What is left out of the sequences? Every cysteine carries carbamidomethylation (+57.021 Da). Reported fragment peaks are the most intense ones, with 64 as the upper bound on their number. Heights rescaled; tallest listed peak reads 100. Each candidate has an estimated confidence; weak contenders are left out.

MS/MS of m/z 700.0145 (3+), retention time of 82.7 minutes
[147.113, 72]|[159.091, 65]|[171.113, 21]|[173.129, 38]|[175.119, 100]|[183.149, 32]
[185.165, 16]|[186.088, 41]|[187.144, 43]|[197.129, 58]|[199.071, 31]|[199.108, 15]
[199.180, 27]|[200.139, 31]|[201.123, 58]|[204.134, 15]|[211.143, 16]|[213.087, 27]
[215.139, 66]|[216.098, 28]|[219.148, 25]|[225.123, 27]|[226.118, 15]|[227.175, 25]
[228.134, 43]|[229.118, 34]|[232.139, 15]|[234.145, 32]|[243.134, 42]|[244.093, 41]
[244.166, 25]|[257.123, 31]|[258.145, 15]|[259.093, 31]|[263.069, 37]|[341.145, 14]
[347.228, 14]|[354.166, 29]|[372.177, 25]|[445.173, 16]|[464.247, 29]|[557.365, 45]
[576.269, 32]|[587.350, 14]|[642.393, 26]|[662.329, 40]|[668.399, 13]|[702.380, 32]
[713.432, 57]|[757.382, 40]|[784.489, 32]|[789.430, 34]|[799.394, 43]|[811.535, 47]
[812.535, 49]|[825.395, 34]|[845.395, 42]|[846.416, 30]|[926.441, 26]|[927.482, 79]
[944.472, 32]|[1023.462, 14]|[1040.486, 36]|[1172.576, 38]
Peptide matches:
#1 M[+15.9949]DSLLIAGQINTYCQNIK (prob. 90%)
Calculated monoisotopic mass: 2097.0235 Da
Precursor mass error: -0.9 ppm
Share of listed intensity explained: 17%
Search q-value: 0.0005
Ions assigned: 147.113 [y1], 799.394 [b8-H2O], 662.329 [y5], 263.069 [b2], 1040.486 [y8], 825.395 [y6], 576.269 [b5], 199.071 [b2-CH4SO], 926.441 [y7], 445.173 [b4-H2O], 1023.462 [y8-NH3]

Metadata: The sample comes from Homo sapiens. Digestion protease: trypsin. Fragment spectra were generated by HCD and measured on Q Exactive.